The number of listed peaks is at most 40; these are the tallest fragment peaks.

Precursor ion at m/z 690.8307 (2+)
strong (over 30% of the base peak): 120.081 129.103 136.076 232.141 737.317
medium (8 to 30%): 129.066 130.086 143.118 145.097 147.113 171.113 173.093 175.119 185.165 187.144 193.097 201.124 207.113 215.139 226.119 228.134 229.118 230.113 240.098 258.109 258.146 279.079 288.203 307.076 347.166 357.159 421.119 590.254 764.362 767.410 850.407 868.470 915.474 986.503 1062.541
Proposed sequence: LGMTQIFNEN(+0.98)GR, 0.99
Formula: C58H93N17O20S; Monoisotopic mass: 1379.6503 Da; Error: -2.5 ppm; Explained intensity: 37%; Bond coverage: 7 of 11; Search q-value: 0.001; Precursor neutral mass: 1379.647 Da; Stretches of unproven order: L1-G2, M3-Q5, N8-E9
Marked peaks: {"232.14": "y2", "120.08": "immonium F", "737.32": "y6", "175.12": "y1", "850.41": "y7", "347.17": "y3", "171.11": "b2", "590.25": "y5", "143.12": "a2"}

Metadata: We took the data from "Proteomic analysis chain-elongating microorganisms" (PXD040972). Sample details: organism: Clostridium kluyveri-dominated enrichment culture; material: cell pellet; medium: mineral medium. Protease for the digest: trypsin. Mass spectrometer: Q Exactive. Fragmentation method: HCD.